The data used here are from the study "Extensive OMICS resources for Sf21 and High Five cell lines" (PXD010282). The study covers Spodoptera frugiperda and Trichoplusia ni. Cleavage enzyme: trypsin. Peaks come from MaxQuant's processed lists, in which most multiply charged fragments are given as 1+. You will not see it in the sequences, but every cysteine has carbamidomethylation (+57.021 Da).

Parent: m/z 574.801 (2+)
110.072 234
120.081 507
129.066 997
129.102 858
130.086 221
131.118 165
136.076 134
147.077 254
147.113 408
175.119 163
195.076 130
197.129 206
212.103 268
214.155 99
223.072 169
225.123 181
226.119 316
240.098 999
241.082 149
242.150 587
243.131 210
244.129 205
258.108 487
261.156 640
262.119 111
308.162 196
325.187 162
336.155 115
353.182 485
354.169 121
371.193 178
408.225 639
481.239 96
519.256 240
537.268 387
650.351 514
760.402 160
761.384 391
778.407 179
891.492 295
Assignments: 147.113 [y1]; 261.156 [y2]; 408.225 [y3]; 537.268 [y4]; 650.351 [y5]; 778.407 [y6]; 891.492 [y7]; 258.108 [b2]; 371.193 [b3]; 129.102 [y1-H2O]; 130.086 [y1-NH3]; 244.129 [y2-NH3]; 519.256 [y4-H2O]; 760.402 [y6-H2O]; 761.384 [y6-NH3]; 240.098 [b2-H2O]; 241.082 [b2-NH3]; 353.182 [b3-H2O]; 354.169 [b3-NH3]; 481.239 [b4-H2O]; 214.155 [int. QL-CO]; 242.150 [int. QL]; 262.119 [int. FN]; 120.081 [imm(F)]
Sequences that fit:
- EQLQLEFNK (0.99)
PTMs: none
Monoisotopic mass: 1147.5873 Da
Share of listed intensity explained: 70%
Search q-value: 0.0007